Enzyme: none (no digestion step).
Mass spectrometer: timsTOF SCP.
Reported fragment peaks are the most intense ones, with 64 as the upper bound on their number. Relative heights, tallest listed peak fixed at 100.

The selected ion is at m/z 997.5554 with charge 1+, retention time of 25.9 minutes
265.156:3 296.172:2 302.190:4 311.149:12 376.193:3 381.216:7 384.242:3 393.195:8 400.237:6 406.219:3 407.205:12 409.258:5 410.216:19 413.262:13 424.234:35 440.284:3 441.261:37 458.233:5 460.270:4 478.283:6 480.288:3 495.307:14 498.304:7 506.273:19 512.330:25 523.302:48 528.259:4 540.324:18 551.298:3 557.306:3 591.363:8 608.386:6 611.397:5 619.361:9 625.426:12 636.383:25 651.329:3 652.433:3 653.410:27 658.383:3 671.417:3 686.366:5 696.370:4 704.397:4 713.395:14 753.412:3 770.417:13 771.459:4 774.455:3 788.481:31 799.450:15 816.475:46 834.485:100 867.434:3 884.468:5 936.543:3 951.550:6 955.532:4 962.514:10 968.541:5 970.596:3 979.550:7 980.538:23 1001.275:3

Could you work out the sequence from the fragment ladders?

Charge 1+ and m/z 997.5554 put the neutral mass of the precursor at 996.548 Da.

Starting from water plus a proton (19.018), the y series reads from the C-terminus:
y(n) 458.233: +439.215 = a stretch that the mass alone does not identify
y(n) 557.306: +99.073 = V
y(n) 713.395: +156.089 = R
y(n) 770.417: +57.022 = G
y(n) 884.468: +114.051 = N
From the end of the y ladder to the whole peptide (MH+): 113.09 = L/I

We read the b series from the N-terminus, starting from a proton (1.007):
b(n) 441.261: +440.254 = a stretch that the mass alone does not identify
b(n) 540.324: +99.063 = V
b(n) 653.410: +113.086 = L/I
b(n) 816.475: +163.065 = Y
Last b ion to whole peptide (MH+, less water): 163.07 = Y

INGRVLYY, calculated mass 996.539 Da, is the peptide that was matched. The ladders do not distinguish L from I.

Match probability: 99%
Peak labels: y3 = 458.23, y4 = 557.31, y5 = 713.40, y6 = 770.42, y7 = 884.47, b4 = 441.26, b5 = 540.32, b6 = 653.41, b7 = 816.48, y5-NH3 = 696.37, y6-NH3 = 753.41, y7-NH3 = 867.43, b4-NH3 = 424.23, b5-NH3 = 523.30, b6-NH3 = 636.38, b7-NH3 = 799.45, a4 = 413.26, a5 = 512.33, a7 = 788.48, parent-H2O = 979.55, parent-NH3 = 980.54